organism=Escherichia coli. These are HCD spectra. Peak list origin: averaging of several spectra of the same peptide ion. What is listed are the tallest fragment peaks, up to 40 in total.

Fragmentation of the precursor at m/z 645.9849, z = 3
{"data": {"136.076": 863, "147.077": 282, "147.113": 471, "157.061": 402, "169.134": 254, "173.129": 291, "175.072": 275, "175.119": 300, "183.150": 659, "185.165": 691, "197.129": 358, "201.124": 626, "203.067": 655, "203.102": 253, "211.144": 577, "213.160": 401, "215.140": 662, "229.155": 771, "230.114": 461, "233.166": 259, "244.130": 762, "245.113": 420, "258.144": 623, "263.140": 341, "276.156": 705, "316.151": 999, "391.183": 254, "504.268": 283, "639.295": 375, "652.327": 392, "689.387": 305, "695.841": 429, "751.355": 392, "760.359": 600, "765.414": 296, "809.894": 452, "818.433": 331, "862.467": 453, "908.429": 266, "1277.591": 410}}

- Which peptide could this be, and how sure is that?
  SDLVELCLAACEGKLDEK
Confidence: high

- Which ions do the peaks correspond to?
  147.11,y1
276.16,y2
391.18,y3
504.27,y4
689.39,y6
818.43,y7
203.07,b2
316.15,b3
760.36,b7
258.14,y2-H2O
175.07,a2

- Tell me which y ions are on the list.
  y1, y2, y3, y4, y6 and y7.

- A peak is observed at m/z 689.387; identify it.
  The ion y6 accounts for m/z 689.387: the last 6 residues (GKLDEK), charge 1+.

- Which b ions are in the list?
  b2, b3 and b7.